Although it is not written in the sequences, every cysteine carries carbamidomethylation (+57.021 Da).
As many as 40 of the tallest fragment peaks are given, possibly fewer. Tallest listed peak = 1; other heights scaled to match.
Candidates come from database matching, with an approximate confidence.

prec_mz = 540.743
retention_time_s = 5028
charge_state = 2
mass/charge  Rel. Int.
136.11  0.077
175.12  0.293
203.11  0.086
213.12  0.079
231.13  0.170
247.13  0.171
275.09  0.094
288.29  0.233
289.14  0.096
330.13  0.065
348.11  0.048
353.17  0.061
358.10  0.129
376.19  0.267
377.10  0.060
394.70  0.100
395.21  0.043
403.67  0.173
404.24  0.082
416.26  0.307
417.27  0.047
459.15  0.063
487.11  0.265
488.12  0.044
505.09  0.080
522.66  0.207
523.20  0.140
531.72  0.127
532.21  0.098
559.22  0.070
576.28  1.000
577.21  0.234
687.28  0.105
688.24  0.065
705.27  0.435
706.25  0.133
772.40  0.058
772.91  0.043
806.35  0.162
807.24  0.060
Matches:
1) (pyro)-QYTECQLR | 99%
Modifications: cyclisation to pyroglutamate on the N-terminus
Theoretical neutral mass: 1079.4706 Da
Intensity explained: 78%
Bond coverage: 6 of 7
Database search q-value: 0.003
Measured neutral mass: 1079.471 Da
What each peak is: 175.12 -> y1, 288.29 -> y2, 416.26 -> y3, 576.28 -> y4, 705.27 -> y5, 353.17 -> y5^2, 806.35 -> y6, 403.67 -> y6^2, 275.09 -> b2, 376.19 -> b3, 505.09 -> b4, 559.22 -> y4-17, 687.28 -> y5-18, 394.70 -> y6-18^2, 358.10 -> b3-18, 487.11 -> b4-18, 247.13 -> a2, 348.11 -> a3, 531.72 -> p-18^2, 136.11 -> Y immonium, 377.10 -> b3 13C, 417.27 -> y3 13C, 577.21 -> y4 13C, 706.25 -> y5 13C, 807.24 -> y6 13C

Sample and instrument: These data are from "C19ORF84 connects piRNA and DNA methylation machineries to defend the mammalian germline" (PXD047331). Sample: Mus musculus. The digestion used trypsin. Setup: Orbitrap Fusion Lumos, HCD. MS2 resolution: low (0.5 m/z tolerance).